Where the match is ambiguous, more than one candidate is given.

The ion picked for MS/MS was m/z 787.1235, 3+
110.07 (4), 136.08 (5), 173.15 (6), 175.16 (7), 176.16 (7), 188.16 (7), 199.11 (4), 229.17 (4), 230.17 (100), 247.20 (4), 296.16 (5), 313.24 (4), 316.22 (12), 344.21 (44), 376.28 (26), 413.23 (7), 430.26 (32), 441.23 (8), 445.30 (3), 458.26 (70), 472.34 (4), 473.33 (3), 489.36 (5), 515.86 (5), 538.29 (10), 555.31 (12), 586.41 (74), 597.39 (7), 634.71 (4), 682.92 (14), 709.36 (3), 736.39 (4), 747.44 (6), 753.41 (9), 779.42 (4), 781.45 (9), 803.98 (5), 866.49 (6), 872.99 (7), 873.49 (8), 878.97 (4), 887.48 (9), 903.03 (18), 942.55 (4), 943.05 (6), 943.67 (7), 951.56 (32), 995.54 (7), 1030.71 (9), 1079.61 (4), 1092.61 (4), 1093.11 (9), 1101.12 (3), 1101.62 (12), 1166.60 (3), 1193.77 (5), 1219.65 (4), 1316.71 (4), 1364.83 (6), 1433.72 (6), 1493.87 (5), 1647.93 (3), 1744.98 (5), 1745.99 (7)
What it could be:
1. (+229.16)-NNPPTLEGNYSK(+229.16)PLK(+229.16) 0.99
Elemental formula: C98[13C]12H178N23[15N]3O30
Intensity explained: 81%
Backbone bonds with an ion: 12 of 14
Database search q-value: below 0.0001
Assigned peaks: 376.28: y(1); 489.36: y(2); 586.41: y(3); 943.67: y(4); 472.34: y(4) 2+; 1030.71: y(5); 515.86: y(5) 2+; 1193.77: y(6); 597.39: y(6) 2+; 1364.83: y(8); 682.92: y(8) 2+; 1493.87: y(9); 747.44: y(9) 2+; 803.98: y(10) 2+; 903.03: y(12) 2+; 951.56: y(13) 2+; 634.71: y(13) 3+; 344.21: b(1); 458.26: b(2); 555.31: b(3); 753.41: b(5); 866.49: b(6); 995.54: b(7); 1166.60: b(9); 887.48: b(12) 2+; 942.55: y(13)-H2O 2+; 943.05: y(13)-NH3 2+; 441.23: b(2)-NH3; 538.29: b(3)-NH3; 736.39: b(5)-NH3; 878.97: b(12)-NH3 2+; 316.22: a(1); 430.26: a(2); 781.45: parent-NH3 3+; 199.11: PT internal; 296.16: PPT internal; 445.30: SK(+229.16) internal; 136.08: Y immonium; 230.17: cleaved tag

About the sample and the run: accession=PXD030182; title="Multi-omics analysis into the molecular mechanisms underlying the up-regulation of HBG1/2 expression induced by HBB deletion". The sample was taken from Homo sapiens. Sample details: strain: HUDEP2; material: cells; mixed conditions: wild type and HBB knockout. The enzyme used for digestion was trypsin. The mass spectrometer used was LTQ Orbitrap, with HCD as the fragmentation method.